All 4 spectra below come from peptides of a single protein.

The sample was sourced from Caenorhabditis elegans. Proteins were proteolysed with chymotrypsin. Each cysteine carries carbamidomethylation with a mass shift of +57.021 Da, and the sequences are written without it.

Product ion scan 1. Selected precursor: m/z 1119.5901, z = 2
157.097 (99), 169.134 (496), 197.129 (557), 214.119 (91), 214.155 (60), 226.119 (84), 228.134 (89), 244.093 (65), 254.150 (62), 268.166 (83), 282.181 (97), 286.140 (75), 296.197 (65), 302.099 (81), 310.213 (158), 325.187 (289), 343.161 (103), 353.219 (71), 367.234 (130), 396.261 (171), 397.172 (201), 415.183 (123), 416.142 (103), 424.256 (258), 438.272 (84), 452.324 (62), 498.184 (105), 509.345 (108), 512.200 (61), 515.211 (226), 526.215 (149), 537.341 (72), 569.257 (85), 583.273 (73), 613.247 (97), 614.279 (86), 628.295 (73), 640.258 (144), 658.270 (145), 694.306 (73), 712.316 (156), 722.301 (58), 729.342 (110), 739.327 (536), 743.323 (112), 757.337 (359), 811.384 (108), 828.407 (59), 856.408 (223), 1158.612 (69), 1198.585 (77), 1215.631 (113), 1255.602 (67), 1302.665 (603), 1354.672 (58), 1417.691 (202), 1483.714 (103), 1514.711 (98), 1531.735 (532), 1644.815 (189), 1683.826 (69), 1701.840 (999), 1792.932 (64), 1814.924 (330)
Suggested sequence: VGAPVIGLNDSGGARIQEGVESL (firm)
Peaks accounted for: 157.097 is b2+ | 226.119 is internal GAP | 228.134 is b3+ | 268.166 is internal APV | 286.140 is internal EGV | 310.213 is internal PVI | 325.187 is b4+ | 343.161 is internal LND | 367.234 is internal PVIG | 396.261 is a5+ | 415.183 is internal EGVE | 424.256 is b5+ | 509.345 is a6+ | 537.341 is b6+ | 1158.612 is y11+ | 1215.631 is y12+ | 1302.665 is y13+ | 1417.691 is y14+ | 1514.711 is y15-NH3+ | 1531.735 is y15+ | 1644.815 is y16+ | 1683.826 is y17-H2O+ | 1701.840 is y17+ | 1814.924 is y18+

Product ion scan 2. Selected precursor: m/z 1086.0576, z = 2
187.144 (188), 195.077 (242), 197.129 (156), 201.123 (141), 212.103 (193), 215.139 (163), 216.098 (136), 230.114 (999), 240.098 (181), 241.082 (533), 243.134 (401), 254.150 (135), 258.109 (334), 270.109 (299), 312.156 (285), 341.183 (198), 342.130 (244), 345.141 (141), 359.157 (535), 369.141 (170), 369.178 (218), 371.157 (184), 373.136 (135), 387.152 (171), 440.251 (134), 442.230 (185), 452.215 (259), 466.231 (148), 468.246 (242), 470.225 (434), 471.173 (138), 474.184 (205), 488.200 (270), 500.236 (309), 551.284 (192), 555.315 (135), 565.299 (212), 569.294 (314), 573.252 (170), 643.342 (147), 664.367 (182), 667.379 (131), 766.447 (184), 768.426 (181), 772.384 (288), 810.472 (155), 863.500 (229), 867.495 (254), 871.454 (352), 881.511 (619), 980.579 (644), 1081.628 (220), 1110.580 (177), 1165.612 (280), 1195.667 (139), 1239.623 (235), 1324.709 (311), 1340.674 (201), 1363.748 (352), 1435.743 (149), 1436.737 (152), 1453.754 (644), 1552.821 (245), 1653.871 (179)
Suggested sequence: ITGPDVVKAVTNEEVTQEEL (firm)
Peaks accounted for: 187.144 is a2+ | 197.129 is b2-H2O+ | 215.139 is b2+ | 243.134 is y2-H2O+ | 254.150 is b3-H2O+ | 270.109 is internal GPD | 312.156 is internal PDV | 345.141 is internal TNE | 359.157 is internal TQE | 369.141 is internal QEE-H2O | 369.178 is internal GPDV | 371.157 is internal TGPD | 373.136 is internal NEE | 387.152 is internal QEE | 466.231 is b5-H2O+ | 474.184 is internal TNEE | 488.200 is internal TQEE | 500.236 is y4-H2O+ | 565.299 is b6-H2O+ | 664.367 is b7-H2O+ | 810.472 is b8+ | 863.500 is b9-H2O+ | 881.511 is b9+ | 980.579 is b10+ | 1081.628 is b11+ | 1195.667 is b12+ | 1324.709 is b13+ | 1435.743 is b14-H2O+ | 1436.737 is b14-NH3+ | 1453.754 is b14+ | 1552.821 is b15+ | 1653.871 is b16+

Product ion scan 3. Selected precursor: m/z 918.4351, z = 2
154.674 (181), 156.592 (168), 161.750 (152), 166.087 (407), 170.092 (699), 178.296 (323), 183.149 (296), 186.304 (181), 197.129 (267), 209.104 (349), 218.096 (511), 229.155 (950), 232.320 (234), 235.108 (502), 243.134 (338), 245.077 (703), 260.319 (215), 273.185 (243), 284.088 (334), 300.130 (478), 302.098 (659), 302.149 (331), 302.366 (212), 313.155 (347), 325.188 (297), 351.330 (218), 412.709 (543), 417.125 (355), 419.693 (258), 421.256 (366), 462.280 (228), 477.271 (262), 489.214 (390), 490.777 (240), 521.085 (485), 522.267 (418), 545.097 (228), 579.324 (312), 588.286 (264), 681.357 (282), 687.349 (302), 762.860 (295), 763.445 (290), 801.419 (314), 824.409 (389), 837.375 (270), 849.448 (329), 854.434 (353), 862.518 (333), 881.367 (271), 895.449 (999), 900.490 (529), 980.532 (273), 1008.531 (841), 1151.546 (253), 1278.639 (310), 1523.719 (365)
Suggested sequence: NMKDVVHALVDEGDFF (firm)
Peaks accounted for: 166.087 is y1+ | 218.096 is a2+ | 284.088 is internal DEG-H2O | 302.098 is internal DEG | 313.155 is y2+ | 417.125 is internal DEGD | 421.256 is internal VHAL | 489.214 is b4+ | 588.286 is b5+ | 687.349 is b6+ | 824.409 is b7+ | 895.449 is b8+ | 980.532 is a9+ | 1008.531 is b9+ | 1523.719 is b14+

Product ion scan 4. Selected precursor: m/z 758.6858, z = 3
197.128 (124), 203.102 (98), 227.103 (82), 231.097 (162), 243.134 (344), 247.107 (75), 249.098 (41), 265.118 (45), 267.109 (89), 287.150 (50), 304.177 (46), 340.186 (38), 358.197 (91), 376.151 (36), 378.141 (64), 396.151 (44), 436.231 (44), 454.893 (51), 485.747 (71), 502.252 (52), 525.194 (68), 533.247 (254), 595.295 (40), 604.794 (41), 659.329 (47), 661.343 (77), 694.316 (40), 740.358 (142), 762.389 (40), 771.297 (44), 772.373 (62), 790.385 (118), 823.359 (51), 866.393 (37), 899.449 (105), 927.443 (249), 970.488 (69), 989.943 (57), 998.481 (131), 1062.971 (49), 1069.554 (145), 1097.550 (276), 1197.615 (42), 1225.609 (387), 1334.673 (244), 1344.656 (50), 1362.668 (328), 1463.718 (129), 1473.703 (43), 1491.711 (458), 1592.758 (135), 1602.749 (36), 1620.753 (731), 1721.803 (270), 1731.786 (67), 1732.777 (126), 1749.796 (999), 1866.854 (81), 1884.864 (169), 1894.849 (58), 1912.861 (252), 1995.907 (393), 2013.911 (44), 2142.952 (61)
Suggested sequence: FRNDKEHAVQHEEEYTEL (firm)
Peaks accounted for: 203.102 is internal TE-CO | 231.097 is internal TE | 243.134 is y2-H2O+ | 247.107 is internal YT-H2O | 249.098 is internal EH-H2O | 265.118 is internal YT | 267.109 is internal EH | 287.150 is b2-NH3+ | 304.177 is b2+ | 378.141 is internal HEE-H2O | 396.151 is internal HEE | 436.231 is internal HAVQ | 525.194 is internal HEEE | 533.247 is b4+ | 604.794 is b10-NH3++ | 661.343 is b5+ | 762.389 is a6+ | 772.373 is b6-H2O+ | 790.385 is b6+ | 866.393 is b14-H2O++ | 899.449 is a7+ | 927.443 is b7+ | 970.488 is a8+ | 998.481 is b8+ | 1062.971 is b17-H2O++ | 1069.554 is a9+ | 1097.550 is b9+ | 1197.615 is a10+ | 1225.609 is b10+ | 1334.673 is a11+ | 1344.656 is b11-H2O+ | 1362.668 is b11+ | 1463.718 is a12+ | 1473.703 is b12-H2O+ | 1491.711 is b12+ | 1592.758 is a13+ | 1602.749 is b13-H2O+ | 1620.753 is b13+ | 1721.803 is a14+ | 1731.786 is b14-H2O+ | 1732.777 is b14-NH3+ | 1749.796 is b14+ | 1884.864 is a15+ | 1894.849 is b15-H2O+ | 1912.861 is b15+ | 1995.907 is b16-H2O+ | 2013.911 is b16+ | 2142.952 is b17+

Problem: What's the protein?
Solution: Propionyl-CoA carboxylase beta chain, mitochondrial (pccb-1, Q20676).

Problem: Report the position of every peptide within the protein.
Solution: VGAPVIGLNDSGGARIQEGVESL (147-169), ITGPDVVKAVTNEEVTQEEL (221-240), NMKDVVHALVDEGDFF (311-326), FRNDKEHAVQHEEEYTEL (469-486).

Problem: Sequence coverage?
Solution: Sequence coverage is 14% (77 of 536 residues).